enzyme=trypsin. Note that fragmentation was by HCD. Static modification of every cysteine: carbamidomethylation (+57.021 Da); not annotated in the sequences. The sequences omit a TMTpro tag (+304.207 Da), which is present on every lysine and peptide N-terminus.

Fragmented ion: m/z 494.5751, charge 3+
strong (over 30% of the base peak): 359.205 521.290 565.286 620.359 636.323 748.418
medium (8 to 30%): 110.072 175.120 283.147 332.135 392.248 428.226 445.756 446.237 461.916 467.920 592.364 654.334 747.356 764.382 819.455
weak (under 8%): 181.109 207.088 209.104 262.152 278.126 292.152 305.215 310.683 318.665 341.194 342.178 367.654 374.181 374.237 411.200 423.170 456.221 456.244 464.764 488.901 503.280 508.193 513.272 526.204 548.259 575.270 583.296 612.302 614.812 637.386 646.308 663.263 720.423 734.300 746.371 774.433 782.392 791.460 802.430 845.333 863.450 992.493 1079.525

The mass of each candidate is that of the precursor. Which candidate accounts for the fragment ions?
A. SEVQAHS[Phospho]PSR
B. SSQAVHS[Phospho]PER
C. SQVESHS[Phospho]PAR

A
Matched b and y ions: 13 for A, 2 for B and 5 for C.

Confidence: confident
Explained peaks: 175.12 is y1 +R; 262.15 is y2 +S; 359.21 is y3 +P; 526.20 is y4 +S[Phospho]; 663.26 is y5 +H; 332.14 is y5(2+); 734.30 is y6 +A; 367.65 is y6(2+); 392.25 is b1 +S; 521.29 is b2 +E; 620.36 is b3 +V; 748.42 is b4 +Q; 819.46 is b5 +A; 341.19 is y3-18; 342.18 is y3-17; 428.23 is y4-98; 508.19 is y4-18; 565.29 is y5-98; 283.15 is y5-98(2+); 636.32 is y6-98; 318.67 is y6-98(2+); 764.38 is y7-98; 845.33 is y7-17; 423.17 is y7-17(2+); 863.45 is y8-98; 992.49 is y9-98; 503.28 is b2-18; 802.43 is b5-17; 513.27 is b7-98(2+); 592.36 is a3; 720.42 is a4; 791.46 is a5; 461.92 is precursor-98(3+); 488.90 is precursor-17(3+); 181.11 is internal-AH-28; 209.10 is internal-AH; 110.07 is immonium H; 305.22 is tag ion